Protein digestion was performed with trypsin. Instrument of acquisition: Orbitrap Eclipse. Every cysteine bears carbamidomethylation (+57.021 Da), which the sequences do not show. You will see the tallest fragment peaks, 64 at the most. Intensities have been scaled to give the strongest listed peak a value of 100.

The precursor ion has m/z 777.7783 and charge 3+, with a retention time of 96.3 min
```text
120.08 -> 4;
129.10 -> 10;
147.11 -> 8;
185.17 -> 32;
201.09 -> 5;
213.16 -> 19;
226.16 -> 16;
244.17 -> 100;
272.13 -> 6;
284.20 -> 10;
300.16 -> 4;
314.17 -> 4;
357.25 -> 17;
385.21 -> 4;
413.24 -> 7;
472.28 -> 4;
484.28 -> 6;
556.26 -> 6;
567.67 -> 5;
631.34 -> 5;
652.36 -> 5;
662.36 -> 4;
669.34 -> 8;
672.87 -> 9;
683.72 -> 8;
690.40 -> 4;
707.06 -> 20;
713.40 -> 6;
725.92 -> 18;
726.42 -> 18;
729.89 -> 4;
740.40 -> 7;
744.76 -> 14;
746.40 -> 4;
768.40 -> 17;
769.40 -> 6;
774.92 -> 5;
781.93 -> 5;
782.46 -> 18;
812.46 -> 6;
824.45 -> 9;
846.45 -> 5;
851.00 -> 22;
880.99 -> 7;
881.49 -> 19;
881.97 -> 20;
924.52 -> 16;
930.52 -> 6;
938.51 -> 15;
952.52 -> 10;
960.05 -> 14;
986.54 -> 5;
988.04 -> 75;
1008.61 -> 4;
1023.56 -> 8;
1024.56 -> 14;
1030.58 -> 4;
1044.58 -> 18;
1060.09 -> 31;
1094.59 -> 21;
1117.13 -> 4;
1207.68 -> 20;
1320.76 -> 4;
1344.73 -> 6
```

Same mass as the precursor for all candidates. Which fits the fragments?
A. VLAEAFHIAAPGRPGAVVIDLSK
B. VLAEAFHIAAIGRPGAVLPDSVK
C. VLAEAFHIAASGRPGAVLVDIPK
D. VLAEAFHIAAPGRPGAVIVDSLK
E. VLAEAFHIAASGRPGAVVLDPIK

Best fit: C
Match counts for b and y ions: 18 for A, 18 for B, 29 for C, 18 for D and 26 for E.

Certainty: confident, 99%
Assignments:
y1: 147.11
y2: 244.17
y3: 357.25
y4: 472.28
y10: 1008.61
y14++: 690.40
y15++: 725.92
y16++: 782.46
y17++: 851.00
y18++: 924.52
y19++: 960.05
y20++: 1024.56
y21++: 1060.09
y21+++: 707.06
y22+++: 744.76
b2: 213.16
b3: 284.20
b4: 413.24
b5: 484.28
b6: 631.34
b7: 768.40
b8: 881.49
b9: 952.52
b10: 1023.56
b13++: 662.36
b16++: 774.92
b17++: 824.45
b18++: 880.99
b19++: 930.52
b20++: 988.04
b21++: 1044.58
y1-H2O: 129.10
y2-H2O: 226.16
a2: 185.17
internal AE: 201.09
internal AEA: 272.13
internal LAE: 314.17
internal LAEA: 385.21
F immonium: 120.08
y15++ isotope: 726.42